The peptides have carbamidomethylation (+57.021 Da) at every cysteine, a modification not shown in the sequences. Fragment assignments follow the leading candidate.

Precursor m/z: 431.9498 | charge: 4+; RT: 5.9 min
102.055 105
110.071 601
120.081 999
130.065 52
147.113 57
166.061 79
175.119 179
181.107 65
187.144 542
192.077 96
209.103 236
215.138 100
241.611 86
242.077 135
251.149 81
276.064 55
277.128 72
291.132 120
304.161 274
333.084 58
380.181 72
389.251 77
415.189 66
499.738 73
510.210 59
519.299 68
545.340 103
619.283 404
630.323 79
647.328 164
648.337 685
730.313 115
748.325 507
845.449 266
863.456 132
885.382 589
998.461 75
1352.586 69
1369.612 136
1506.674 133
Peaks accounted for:
  120.081 imm F
  110.071 imm H
  885.382 y6
  748.325 y5
  619.283 y4
  304.161 y2
  209.103 AH internal
  175.119 y1
  1369.612 y11
  1506.674 y12
  730.313 y5-H2O
  102.055 imm E
  251.149 LH internal
  998.461 y7
  499.738 y7^2
  1352.586 y11-NH3
  415.189 y3-H2O
  181.107 AH-CO internal
  510.210 b5-NH3
First choice: FAHGNAELHEWEER
Assignment confidence: 99%
Modifications: none | Elemental formula: C76H105N23O24 | Calculated monoisotopic mass: 1723.7703 Da | Matched intensity: 61% | Measured neutral mass: 1723.770 Da | Order taken from the database: F1-A2, G4-E7, W11-E12

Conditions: Sample details: material: cells. Digestion enzyme: trypsin. Data acquired on Orbitrap Fusion Lumos.